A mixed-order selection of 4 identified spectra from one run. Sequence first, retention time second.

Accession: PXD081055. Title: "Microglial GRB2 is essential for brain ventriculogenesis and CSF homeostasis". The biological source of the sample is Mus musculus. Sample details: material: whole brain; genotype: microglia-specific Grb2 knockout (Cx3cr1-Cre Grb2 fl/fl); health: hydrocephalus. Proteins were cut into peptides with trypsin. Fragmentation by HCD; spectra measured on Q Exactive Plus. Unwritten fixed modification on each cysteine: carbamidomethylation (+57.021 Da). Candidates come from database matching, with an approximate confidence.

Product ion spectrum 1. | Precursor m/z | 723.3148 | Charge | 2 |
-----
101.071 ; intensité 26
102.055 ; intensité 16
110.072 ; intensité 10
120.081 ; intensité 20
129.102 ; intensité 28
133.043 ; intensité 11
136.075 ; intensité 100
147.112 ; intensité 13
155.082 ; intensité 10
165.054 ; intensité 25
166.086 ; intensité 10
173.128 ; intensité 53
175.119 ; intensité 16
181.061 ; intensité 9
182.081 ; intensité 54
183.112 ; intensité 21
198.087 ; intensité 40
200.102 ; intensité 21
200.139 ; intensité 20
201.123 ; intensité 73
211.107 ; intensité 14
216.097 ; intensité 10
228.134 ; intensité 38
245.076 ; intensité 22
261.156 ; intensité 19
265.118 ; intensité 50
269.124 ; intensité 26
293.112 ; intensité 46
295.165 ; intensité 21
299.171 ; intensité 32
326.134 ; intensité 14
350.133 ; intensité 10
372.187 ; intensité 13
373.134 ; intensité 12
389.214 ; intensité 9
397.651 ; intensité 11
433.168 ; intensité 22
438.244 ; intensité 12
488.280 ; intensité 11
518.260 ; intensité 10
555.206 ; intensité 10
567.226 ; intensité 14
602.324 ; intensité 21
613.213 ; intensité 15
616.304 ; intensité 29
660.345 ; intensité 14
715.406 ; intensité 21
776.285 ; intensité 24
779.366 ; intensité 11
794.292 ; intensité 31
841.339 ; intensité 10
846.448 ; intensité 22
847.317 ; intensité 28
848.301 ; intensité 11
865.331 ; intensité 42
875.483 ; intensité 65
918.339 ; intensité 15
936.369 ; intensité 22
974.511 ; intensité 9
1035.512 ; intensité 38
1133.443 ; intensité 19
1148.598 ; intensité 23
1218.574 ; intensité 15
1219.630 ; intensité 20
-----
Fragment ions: 182.081 y1, 295.165 y2, 293.112 b2, 350.133 b3, 794.292 b9, 865.331 b10, 936.369 b11, 776.285 b9-H2O, 847.317 b10-H2O, 1133.443 b13-H2O, 265.118 a2, 200.102 GAA internal, 101.071 imm. Q, 102.055 imm. E, 136.075 imm. Y
Shortlist:
  YEGSGDGGAAAQSLY: 0.99
RT: 63.2 min

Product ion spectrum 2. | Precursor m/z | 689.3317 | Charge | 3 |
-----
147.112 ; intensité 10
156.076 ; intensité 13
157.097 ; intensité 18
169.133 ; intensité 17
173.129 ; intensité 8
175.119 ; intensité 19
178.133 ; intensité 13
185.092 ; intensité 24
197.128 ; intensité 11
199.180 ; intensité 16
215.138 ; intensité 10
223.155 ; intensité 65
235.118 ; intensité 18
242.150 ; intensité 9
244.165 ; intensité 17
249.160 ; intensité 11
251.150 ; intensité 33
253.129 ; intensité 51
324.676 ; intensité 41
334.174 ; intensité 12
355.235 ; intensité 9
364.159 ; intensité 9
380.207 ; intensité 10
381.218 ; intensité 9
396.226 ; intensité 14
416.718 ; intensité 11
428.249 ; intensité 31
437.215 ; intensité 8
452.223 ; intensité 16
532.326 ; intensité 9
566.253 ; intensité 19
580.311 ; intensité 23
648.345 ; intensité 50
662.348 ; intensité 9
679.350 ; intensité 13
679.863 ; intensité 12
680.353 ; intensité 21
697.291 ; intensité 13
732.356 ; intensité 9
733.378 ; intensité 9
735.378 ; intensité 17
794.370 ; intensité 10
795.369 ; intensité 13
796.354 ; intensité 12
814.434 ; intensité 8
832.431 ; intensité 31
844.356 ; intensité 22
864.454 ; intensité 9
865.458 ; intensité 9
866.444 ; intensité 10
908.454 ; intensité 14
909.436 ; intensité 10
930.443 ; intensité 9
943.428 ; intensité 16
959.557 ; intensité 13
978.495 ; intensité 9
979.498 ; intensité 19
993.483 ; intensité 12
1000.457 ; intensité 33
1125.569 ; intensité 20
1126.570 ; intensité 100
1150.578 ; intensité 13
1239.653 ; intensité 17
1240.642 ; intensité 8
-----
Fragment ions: 156.076 y1, 253.129 y2, 452.223 y4, 648.345 y6, 324.676 y6++, 735.378 y7, 832.431 y8, 416.718 y8++, 437.215 b4, 566.253 b5, 697.291 b6, 844.356 b7, 943.428 b8, 1000.457 b9, 235.118 y2-H2O, 364.159 y3-NH3, 396.226 PVAQ internal, 580.311 PSPVAQ internal
Shortlist:
  TPTHEMFVGFSPSPVAQPH: 0.99
RT: 98.4 min

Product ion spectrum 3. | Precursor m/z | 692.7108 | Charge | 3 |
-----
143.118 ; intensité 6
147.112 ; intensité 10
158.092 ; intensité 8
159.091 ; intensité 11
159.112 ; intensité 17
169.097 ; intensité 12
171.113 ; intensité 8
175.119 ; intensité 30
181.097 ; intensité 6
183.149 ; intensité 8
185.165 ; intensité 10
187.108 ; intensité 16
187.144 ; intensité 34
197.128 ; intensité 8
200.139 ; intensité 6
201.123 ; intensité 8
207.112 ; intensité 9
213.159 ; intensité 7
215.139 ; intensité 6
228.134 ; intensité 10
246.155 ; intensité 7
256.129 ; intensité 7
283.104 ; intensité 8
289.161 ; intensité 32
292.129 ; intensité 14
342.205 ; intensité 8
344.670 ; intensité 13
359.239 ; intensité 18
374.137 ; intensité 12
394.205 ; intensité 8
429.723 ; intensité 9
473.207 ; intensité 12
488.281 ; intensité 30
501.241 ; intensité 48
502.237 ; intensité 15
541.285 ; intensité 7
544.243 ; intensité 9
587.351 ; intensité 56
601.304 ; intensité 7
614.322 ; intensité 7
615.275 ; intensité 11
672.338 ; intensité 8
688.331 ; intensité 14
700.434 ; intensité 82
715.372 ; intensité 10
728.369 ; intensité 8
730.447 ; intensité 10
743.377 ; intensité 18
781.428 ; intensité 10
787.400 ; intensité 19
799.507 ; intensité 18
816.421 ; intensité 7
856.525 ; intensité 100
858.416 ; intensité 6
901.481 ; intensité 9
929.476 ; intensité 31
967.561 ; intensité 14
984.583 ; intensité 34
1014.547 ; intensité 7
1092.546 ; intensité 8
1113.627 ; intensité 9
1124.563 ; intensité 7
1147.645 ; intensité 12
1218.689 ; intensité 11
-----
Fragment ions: 175.119 y1, 246.155 y2, 359.239 y3, 488.281 y4, 587.351 y5, 700.434 y6, 799.507 y7, 856.525 y8, 984.583 y9, 1147.645 y10, 1218.689 y11, 187.108 b2, 688.331 b6, 344.670 b6++, 787.400 b7, 394.205 b7++, 429.723 b8++, 929.476 b9, 1092.546 b10, 158.092 y1-NH3, 342.205 y6-NH3++, 967.561 y9-NH3, 169.097 b2-H2O, 159.112 a2, 901.481 a9, 143.118 VA-CO internal, 171.113 VA internal, 185.165 VL-CO internal, 213.159 VL internal, 292.129 YQ internal, 374.137 PEM(+15.99) internal, 473.207 PEM(+15.99)V internal, 544.243 PEM(+15.99)VA internal
Shortlist:
  SVKPEM(+15.99)VAAYQGVLVELAR: 0.99
RT: 117.5 min

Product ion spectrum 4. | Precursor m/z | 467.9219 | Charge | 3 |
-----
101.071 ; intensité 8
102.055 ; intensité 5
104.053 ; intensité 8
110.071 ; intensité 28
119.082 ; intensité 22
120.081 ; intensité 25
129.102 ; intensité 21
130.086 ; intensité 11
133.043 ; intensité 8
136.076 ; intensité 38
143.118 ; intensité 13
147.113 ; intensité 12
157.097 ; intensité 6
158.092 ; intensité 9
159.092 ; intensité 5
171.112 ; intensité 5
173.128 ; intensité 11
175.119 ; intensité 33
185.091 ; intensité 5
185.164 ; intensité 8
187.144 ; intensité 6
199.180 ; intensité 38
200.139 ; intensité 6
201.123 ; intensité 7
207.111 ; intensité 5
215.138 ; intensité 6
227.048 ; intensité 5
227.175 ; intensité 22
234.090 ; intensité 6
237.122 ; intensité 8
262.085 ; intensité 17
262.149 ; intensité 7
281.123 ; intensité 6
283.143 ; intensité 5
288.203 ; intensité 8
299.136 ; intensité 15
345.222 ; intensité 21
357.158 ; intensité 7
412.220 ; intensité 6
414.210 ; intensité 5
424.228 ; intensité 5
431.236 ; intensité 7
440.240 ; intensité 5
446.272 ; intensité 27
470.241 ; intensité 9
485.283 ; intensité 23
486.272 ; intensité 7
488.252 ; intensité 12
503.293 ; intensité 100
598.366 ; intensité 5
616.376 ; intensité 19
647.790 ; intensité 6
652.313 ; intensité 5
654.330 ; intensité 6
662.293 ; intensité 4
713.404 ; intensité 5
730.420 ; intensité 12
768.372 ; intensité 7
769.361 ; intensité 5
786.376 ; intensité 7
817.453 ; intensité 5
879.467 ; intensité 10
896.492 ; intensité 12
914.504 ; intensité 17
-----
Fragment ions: 175.119 y1, 288.203 y2, 345.222 y3, 446.272 y4, 503.293 y5, 616.376 y6, 730.420 y7, 817.453 y8, 914.504 y9, 227.175 b2, 488.252 b4, 786.376 b7, 158.092 y1-NH3, 485.283 y5-H2O, 598.366 y6-H2O, 896.492 y9-H2O, 470.241 b4-H2O, 654.330 b6-H2O, 768.372 b7-H2O, 769.361 b7-NH3, 199.180 a2, 143.118 LG-CO internal, 157.097 PS-CO internal, 171.112 LG internal, 185.091 PS internal, 187.144 LT-CO internal, 215.138 LT internal, 234.090 TC-CO internal, 262.085 TC internal, 281.123 PSN-H2O internal, 299.136 PSN internal, 412.220 PSNL internal, 133.043 imm. C(cam)
Shortlist:
  ILTCPSNLGTGLR: 0.99
RT: 78.8 min